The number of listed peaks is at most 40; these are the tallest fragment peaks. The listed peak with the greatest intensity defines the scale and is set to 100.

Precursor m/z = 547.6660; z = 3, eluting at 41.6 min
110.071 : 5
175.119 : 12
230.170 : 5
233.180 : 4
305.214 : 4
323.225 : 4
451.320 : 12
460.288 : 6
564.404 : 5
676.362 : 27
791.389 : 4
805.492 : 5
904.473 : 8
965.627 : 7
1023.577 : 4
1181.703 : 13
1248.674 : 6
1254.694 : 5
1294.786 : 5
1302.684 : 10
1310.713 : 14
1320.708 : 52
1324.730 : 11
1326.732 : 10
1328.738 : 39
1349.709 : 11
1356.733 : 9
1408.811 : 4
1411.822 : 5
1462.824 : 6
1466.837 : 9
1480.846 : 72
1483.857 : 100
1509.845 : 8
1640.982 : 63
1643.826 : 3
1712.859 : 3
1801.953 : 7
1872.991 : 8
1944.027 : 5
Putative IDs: {"[+304.2071]-K[+304.2071]LDSELTAR": "90%"}
Share of listed intensity explained: 25%
Bond coverage: 6 of 8
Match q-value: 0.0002
Neutral mass: 1639.976 Da
Residues whose order the peaks leave open: S4-E5, T7-A8
Peak identities: y1 = 175.12, y4 = 460.29, y6 = 676.36, y7 = 791.39, y8 = 904.47, b3 = 965.63, b5 = 1181.70, b6 = 1294.79, prec = 1640.98, tag ion = 305.21

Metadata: Species: Rattus norvegicus. Proteolytic enzyme: trypsin. Spectra from Q Exactive HF.